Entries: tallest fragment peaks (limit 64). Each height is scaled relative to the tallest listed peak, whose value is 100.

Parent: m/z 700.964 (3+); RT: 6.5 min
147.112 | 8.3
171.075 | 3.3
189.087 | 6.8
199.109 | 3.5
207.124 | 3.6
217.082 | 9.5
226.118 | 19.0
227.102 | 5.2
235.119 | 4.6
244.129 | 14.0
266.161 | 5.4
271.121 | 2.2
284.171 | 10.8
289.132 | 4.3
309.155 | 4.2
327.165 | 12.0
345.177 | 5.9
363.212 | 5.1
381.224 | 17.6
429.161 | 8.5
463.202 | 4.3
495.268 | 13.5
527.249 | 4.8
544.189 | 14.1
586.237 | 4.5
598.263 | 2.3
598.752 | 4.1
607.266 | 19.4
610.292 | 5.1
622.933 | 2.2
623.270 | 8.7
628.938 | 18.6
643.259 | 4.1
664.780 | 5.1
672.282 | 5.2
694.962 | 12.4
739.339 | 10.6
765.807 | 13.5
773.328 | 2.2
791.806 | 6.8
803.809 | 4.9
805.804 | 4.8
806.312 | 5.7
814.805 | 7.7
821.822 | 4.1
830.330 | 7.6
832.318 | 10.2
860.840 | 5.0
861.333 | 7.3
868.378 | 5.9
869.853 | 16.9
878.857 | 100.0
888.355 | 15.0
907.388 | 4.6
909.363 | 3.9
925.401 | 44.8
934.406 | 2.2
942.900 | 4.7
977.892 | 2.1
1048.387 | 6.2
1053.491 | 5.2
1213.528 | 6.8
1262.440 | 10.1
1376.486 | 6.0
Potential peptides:
1) TDKPESDDC(+57.02)KGEEDNPHK (confidence 99%)
Modifications: carbamidomethylation on C9; Molecular formula: C83H129N25O37S; Cleavages seen: 15 of 17; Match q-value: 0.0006; Taxon: Giardia intestinalis; Observed mass: 2099.870 Da
Assignments:
y15^2+: 878.857
y8: 925.401
y10^2+: 607.266
y16^3+: 628.938
y3: 381.224
y15-18^2+: 869.853
b8: 888.355
internal-PESDD: 544.189
internal-DK: 244.129
y13^2+: 765.807
y4: 495.268
precursor-18^3+: 694.962
b3-18: 327.165
y2: 284.171
y6: 739.339
b2: 217.082
internal-PESD: 429.161
y1: 147.112
y14^2+: 830.330
y10: 1213.528
a2: 189.087
b9: 1048.387
y7: 868.378
b3: 345.177
y2-18: 266.161
internal-PE: 227.102
y9: 1053.491
y3-18: 363.212
y11^2+: 664.780
y5: 610.292
b15^2+: 860.840
b14^2+: 803.809
y9^2+: 527.249
y16^2+: 942.900
internal-PH: 235.119
y8-18: 907.388
y15^3+: 586.237
y8^2+: 463.202
internal-C(+57.02)K: 289.132
y14-17^2+: 821.822
y10-17^2+: 598.752
b16^2+: 909.363
internal-PH-28: 207.124
internal-PE-28: 199.109
y10-18^2+: 598.263
b7: 773.328
b17^2+: 977.892

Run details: Sample organism: Giardia lamblia ATCC 50803. Sample details: material: trophozoite cells; medium: TYI-S-33; strain: WB-C6; genotype: parental, metronidazole sensitive. Protein cleavage by trypsin. Spectra from Q Exactive Plus, fragmentation method HCD.